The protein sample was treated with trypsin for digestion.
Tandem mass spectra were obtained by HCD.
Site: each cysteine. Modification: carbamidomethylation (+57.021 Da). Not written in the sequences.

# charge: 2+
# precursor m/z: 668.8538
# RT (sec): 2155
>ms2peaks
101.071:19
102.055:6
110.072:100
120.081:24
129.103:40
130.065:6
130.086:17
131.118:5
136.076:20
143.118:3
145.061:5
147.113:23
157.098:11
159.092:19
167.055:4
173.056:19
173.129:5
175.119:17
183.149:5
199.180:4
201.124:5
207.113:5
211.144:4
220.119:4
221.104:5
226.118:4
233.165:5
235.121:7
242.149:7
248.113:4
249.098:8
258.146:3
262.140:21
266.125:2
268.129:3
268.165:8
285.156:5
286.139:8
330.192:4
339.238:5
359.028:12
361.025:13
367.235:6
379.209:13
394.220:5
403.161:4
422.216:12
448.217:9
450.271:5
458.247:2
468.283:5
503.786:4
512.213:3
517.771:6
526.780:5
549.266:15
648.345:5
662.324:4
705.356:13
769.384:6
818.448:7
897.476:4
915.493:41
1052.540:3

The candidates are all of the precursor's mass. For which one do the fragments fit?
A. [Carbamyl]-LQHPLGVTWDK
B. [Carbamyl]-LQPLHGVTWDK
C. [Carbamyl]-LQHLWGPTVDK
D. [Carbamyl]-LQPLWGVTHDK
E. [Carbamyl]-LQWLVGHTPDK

It is A, [Carbamyl]-LQHPLGVTWDK. Tally of matched b and y ions: 13 for A, 10 for B, 9 for C, 6 for D and 6 for E.

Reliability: secure
Ion assignments:
  147.113 y1
  262.140 y2
  448.217 y3
  549.266 y4
  705.356 y6
  818.448 y7
  915.493 y8
  458.247 y8^2+
  1052.540 y9
  526.780 y9^2+
  157.098 b1
  285.156 b2
  422.216 b3
  130.086 y1-NH3
  897.476 y8-H2O
  517.771 y9-H2O^2+
  268.129 b2-NH3
  129.103 a1
  394.220 a3
  173.129 internal-VT-CO
  183.149 internal-PL-CO
  201.124 internal-VT
  211.144 internal-PL
  235.121 internal-HP
  258.146 internal-GVT
  266.125 internal-QH
  268.165 internal-PLG
  367.235 internal-PLGV
  403.161 internal-TWD
  468.283 internal-PLGVT
  101.071 imm. Q
  110.072 imm. H
  159.092 imm. W